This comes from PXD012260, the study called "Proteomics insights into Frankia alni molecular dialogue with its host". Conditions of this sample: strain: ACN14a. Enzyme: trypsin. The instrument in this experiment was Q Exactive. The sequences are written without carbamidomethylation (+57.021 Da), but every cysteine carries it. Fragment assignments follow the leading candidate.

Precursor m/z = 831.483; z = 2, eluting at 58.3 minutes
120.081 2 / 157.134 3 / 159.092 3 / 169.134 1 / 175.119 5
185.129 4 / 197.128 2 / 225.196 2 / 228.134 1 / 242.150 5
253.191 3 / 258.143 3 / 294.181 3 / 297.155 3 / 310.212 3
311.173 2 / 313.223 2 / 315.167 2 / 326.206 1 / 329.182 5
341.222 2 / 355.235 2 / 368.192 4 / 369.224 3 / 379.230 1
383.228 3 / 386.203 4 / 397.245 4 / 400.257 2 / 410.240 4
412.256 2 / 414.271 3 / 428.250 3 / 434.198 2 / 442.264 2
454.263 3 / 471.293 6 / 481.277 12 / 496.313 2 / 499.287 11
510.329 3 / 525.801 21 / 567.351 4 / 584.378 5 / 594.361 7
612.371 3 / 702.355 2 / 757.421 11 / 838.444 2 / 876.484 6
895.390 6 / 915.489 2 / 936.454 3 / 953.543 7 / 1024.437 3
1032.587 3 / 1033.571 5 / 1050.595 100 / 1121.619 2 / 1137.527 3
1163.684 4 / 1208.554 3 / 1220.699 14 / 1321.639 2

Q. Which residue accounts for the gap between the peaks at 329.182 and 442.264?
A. Gap 113.082: leucine or isoleucine (L/I), residue mass 113.084.

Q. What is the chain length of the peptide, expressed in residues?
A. Peptide length = 17 residues.

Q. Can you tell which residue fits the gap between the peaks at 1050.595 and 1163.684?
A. The peaks are 113.089 apart, matching leucine or isoleucine (L/I) with residue mass 113.084.

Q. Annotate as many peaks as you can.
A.
- 175.119: y1 +R
- 434.198: y4 +SGD
- 757.421: y7 +PIL
- 953.543: y9 +PV
- 1050.595: y10 +P
- 525.801: y10(2+)
- 1163.684: y11 +L
- 1220.699: y12 +G
- 185.129: b2 +AL
- 329.182: b4 +SG
- 442.264: b5 +L
- 499.287: b6 +G
- 612.371: b7 +L
- 1032.587: y10-H2O
- 1033.571: y10-NH3
- 311.173: b4-H2O
- 481.277: b6-H2O
- 594.361: b7-H2O
- 157.134: a2
- 414.271: a5
- 471.293: a6
- 584.378: a7
- 169.134: internal-PV-CO
- 197.128: internal-PV
- 228.134: internal-GLG
- 258.143: internal-LSG
- 294.181: internal-PPV
- 310.212: internal-VPI
- 315.167: internal-SGLG

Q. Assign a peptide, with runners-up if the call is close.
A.
1. ALSGLGLPPVPILSGDR (prob. 0.99)

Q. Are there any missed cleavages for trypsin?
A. Zero.